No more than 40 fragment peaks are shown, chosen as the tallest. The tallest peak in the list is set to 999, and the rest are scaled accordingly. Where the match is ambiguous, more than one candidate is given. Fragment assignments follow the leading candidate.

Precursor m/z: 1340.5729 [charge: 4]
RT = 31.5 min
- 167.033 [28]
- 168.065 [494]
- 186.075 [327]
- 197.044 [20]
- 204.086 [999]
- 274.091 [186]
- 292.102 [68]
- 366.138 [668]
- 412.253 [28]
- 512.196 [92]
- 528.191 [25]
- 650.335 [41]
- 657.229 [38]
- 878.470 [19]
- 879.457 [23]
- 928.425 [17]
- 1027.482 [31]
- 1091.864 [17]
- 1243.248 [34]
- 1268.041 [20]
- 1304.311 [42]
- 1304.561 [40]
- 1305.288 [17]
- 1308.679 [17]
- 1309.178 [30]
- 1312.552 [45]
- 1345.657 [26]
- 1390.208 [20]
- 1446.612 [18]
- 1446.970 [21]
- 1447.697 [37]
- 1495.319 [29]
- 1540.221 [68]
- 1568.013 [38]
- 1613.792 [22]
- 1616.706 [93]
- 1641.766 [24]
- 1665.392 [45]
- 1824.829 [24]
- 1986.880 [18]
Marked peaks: none made
Assignment: no confident match
Observed mass: 5358.262 Da

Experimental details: Tissue samples come in paired C and N pieces from nine donors (G2–G10), possibly cancer and adjacent normal tissue. Plasma and RB samples were processed in triplicate with additional pretreatment variants (SMSC, RPR). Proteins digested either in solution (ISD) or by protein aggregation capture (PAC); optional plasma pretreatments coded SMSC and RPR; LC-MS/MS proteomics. Enzyme used for proteolysis: trypsin. Fragment ions were generated by HCD.